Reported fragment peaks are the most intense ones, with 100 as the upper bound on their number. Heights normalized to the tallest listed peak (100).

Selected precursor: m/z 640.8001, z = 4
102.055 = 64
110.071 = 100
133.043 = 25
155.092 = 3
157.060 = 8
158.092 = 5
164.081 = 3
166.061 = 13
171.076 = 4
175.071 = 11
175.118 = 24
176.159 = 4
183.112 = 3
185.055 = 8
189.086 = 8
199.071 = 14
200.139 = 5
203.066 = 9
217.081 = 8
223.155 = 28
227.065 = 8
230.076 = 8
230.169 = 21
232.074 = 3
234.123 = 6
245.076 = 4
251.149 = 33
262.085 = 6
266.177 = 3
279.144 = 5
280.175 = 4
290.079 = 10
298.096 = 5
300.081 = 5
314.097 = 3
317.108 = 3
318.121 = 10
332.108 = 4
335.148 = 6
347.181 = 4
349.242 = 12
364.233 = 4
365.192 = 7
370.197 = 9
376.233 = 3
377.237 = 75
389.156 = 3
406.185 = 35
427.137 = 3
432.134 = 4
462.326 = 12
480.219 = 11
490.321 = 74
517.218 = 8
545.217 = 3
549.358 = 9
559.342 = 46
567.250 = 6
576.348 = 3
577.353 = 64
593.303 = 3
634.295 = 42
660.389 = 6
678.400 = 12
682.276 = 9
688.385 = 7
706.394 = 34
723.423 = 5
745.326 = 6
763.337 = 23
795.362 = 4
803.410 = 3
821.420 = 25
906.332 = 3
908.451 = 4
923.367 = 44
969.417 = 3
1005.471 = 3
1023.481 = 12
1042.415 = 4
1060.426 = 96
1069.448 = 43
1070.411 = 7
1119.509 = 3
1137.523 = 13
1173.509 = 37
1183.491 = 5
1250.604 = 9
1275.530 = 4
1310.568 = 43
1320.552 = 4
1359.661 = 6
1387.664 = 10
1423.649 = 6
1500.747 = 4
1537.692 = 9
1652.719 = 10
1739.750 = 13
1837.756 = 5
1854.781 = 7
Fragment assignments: 175.118 (y1 +R); 335.148 (y2 +C[Carbamidomethyl]); 406.185 (y3 +A); 634.295 (y5 +VE); 763.337 (y6 +E); 923.367 (y7 +C[Carbamidomethyl]); 1060.426 (y8 +H); 1173.509 (y9 +I); 1310.568 (y10 +H); 1423.649 (y11 +I); 1537.692 (y12 +N); 1652.719 (y13 +D); 1739.750 (y14 +S); 1854.781 (y15 +N[Deamidated]); 377.237 (b1 +[TMT6plex]-F); 490.321 (b2 +L); 577.353 (b3 +S); 706.394 (b4 +E); 821.420 (b5 +N[Deamidated]); 908.451 (b6 +S); 1023.481 (b7 +D); 1137.523 (b8 +N); 1250.604 (b9 +I); 1387.664 (b10 +H); 1500.747 (b11 +I); 158.092 (y1-NH3); 318.121 (y2-NH3); 389.156 (y3-NH3); 517.218 (y4-H2O); 745.326 (y6-H2O); 1042.415 (y8-H2O); 1837.756 (y15-NH3); 559.342 (b3-H2O); 688.385 (b4-H2O); 803.410 (b5-H2O); 1005.471 (b7-H2O); 1119.509 (b8-H2O); 349.242 (a1); 462.326 (a2); 549.358 (a3); 678.400 (a4); 1359.661 (a10); 175.071 (internal N[Deamidated]S-CO); 185.055 (internal N[Deamidated]S-H2O); 189.086 (internal SE-CO); 199.071 (internal SE-H2O); 203.066 (internal N[Deamidated]S); 217.081 (internal SE); 223.155 (internal IH-CO); 227.065 (internal EN[Deamidated]-H2O); 230.076 (internal DN); 232.074 (internal AC[Carbamidomethyl]); 245.076 (internal EN[Deamidated]); 251.149 (internal IH); 262.085 (internal C[Carbamidomethyl]E-CO); 290.079 (internal C[Carbamidomethyl]E); 298.096 (internal HC[Carbamidomethyl]); 314.097 (internal SEN[Deamidated]-H2O); 317.108 (internal SDN); 332.108 (internal SEN[Deamidated]); 364.233 (internal IHI); 365.192 (internal NIH); 427.137 (internal HC[Carbamidomethyl]E); 432.134 (internal N[Deamidated]SDN); 480.219 (internal DNIH); 102.055 (immonium E); 110.071 (immonium H); 133.043 (immonium C(cam)); 230.169 (whole tag)
First choice: [TMT6plex]-FLSEN[Deamidated]SDNIHIHC[Carbamidomethyl]EVEAC[Carbamidomethyl]R, 99%
Molecular formula: C104[13C]4H167N30[15N]O37S2; Calculated monoisotopic mass: 2559.1685 Da; Source protein: ZP domain-containing protein (NEMVEDRAFT_v1g204835, A7S0C8); Protein's organism: Nematostella vectensis; Precursor neutral mass: 2559.171 Da; Order taken from the database: V15-E16

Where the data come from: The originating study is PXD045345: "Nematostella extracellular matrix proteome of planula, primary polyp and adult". Sample from Nematostella vectensis. Recorded for this sample: material: decellularized mesoglea (extracellular matrix). enzyme=trypsin. The experiment used Q Exactive as its mass spectrometer.